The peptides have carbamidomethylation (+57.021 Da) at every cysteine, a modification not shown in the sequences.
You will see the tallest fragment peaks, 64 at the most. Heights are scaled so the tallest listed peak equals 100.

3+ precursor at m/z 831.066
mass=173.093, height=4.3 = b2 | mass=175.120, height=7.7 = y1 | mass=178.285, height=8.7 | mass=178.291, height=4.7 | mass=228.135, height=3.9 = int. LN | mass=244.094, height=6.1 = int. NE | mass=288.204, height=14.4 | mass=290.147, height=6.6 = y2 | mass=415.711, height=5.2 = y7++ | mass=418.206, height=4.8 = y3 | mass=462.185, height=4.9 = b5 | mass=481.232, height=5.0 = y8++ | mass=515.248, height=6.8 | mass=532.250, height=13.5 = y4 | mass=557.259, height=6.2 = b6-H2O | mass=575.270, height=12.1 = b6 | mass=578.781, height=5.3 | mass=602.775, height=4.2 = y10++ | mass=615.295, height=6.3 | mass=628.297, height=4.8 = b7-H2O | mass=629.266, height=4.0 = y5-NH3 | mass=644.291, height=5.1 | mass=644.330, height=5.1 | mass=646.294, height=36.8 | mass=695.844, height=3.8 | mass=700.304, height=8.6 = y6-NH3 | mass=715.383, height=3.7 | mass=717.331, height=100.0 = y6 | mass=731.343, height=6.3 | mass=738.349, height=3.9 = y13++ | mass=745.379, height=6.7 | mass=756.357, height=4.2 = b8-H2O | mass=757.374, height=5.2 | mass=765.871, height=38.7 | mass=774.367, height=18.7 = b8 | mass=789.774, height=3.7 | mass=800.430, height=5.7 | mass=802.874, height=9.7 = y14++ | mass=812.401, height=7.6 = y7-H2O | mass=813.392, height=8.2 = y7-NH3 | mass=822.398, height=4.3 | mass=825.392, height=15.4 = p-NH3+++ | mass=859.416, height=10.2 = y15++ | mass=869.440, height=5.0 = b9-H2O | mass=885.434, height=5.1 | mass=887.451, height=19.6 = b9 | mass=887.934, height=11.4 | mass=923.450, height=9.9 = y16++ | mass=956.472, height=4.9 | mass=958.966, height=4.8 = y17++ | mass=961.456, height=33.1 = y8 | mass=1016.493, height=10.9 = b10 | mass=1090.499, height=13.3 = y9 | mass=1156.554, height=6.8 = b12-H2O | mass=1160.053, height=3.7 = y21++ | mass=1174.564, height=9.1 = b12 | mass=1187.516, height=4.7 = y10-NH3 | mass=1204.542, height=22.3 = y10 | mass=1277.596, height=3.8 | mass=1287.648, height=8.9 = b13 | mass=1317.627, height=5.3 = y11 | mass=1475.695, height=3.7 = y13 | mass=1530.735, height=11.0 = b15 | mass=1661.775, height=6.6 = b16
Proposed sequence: ATSSDLAQIESALNEMIANNQDR (99%)
Mods: none | Elemental formula: C100H167N31O41S | Backbone bonds with an ion: 17 of 22 | From protein: Galactonate operon transcriptional repressor (dgoR, P31460) | Location: 117-139 | Observed mass: 2490.176 Da

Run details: Organism: Escherichia coli. The sample: fraction: peptide SEC fraction 8. The enzyme used for digestion was trypsin. Fragmentation by HCD; spectra measured on Orbitrap Fusion Lumos.